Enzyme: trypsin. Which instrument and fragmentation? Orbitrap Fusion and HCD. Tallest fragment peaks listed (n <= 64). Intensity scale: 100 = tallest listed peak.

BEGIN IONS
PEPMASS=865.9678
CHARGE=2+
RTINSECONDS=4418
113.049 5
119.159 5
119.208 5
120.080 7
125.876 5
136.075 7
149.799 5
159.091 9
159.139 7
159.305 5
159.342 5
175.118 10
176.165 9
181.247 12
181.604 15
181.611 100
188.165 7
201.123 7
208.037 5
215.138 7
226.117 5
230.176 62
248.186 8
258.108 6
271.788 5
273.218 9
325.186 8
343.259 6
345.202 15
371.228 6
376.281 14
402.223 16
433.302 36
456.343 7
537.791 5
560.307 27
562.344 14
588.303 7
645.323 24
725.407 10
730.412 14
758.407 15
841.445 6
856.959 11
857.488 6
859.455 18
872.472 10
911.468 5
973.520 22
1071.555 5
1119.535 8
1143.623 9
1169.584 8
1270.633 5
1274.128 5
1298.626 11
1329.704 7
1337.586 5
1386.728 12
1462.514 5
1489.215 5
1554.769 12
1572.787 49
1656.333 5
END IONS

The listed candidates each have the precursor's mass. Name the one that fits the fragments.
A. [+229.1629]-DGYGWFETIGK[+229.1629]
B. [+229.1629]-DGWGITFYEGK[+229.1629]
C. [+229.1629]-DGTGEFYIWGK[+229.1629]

B fits best.

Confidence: very high, 99%
Fragment annotation:
433.302	y2+
560.307	a3+
645.323	b4+
973.520	y6+
859.455	b6+
402.223	b2+
345.202	b1+
758.407	b5+
562.344	y3+
376.281	y1+
730.412	a5+
1386.728	y10+
856.959	prec-H2O++
1298.626	b9+
725.407	y4+
872.472	y5+
1143.623	y8+
159.091	W immonium
1169.584	b8+
1329.704	y9+
588.303	b3+
120.080	F immonium
136.075	Y immonium
215.138	IT internal
841.445	b6-H2O+
1270.633	a9+